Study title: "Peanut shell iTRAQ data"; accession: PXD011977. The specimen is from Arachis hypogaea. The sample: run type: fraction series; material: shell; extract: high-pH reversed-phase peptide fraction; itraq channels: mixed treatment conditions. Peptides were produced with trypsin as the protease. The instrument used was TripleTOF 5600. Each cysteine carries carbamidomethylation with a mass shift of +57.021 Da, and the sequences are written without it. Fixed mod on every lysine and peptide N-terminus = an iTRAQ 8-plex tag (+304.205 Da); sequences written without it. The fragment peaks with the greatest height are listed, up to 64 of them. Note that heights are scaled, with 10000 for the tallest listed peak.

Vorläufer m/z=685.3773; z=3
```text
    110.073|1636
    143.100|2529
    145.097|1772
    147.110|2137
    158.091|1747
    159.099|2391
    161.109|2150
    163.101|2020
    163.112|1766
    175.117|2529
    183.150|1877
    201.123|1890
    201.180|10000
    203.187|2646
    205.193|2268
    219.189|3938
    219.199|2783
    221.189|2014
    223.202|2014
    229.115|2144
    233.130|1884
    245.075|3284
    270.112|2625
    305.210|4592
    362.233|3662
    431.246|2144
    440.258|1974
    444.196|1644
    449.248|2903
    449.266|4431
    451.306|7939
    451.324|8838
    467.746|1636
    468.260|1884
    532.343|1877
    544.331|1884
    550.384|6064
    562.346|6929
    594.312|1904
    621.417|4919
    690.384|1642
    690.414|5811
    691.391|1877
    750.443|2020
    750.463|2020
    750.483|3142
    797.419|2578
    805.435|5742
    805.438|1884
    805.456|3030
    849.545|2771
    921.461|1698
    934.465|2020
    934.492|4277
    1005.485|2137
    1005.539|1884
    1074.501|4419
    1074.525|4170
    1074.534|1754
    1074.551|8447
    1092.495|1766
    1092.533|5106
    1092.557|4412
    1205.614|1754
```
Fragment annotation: 451.32 y1, 550.38 y2, 621.42 y3, 750.46 y4, 849.55 y5, 362.23 b1, 449.27 b2, 562.35 b3, 690.41 b4, 805.44 b5, 934.47 b6, 1092.56 b8, 1205.61 b9, 544.33 b3-H2O, 1074.53 b8-H2O, 305.21 whole tag
Peptide: GSLQDEASIVEAVK
Estimated confidence: 99%
Error: -20.2 ppm
Cleavages seen: 12 of 13
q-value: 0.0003
Order not fixed by the main ion series: A7-S8